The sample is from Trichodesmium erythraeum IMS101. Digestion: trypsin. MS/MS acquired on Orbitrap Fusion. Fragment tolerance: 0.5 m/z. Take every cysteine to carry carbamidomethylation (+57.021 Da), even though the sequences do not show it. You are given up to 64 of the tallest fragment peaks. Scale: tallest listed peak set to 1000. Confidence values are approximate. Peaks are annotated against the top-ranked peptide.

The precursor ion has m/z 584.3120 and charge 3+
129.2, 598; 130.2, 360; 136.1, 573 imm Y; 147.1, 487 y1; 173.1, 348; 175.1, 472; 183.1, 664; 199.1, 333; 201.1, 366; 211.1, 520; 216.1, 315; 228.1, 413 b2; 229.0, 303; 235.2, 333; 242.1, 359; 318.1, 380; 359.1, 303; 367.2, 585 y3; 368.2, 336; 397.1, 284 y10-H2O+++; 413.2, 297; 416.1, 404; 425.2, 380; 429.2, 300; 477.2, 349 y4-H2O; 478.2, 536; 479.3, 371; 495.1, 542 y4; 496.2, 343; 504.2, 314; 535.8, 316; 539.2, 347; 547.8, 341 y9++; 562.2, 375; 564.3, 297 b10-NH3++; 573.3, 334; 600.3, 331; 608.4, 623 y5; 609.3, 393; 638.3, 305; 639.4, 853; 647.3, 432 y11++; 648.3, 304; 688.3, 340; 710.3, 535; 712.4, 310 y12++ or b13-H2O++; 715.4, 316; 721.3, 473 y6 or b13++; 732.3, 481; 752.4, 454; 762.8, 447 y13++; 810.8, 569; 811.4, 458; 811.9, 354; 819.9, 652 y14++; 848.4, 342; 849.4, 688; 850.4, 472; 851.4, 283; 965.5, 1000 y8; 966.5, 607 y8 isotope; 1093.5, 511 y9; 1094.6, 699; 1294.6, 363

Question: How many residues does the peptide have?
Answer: Length: 15 residues.

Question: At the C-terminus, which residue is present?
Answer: Lysine, symbol K.

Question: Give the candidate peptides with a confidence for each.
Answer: LNTESIKDEIIQGYK [0.99]

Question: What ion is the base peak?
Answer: m/z 965.5 represents y8, namely the last 8 residues (DEIIQGYK), charge 1+.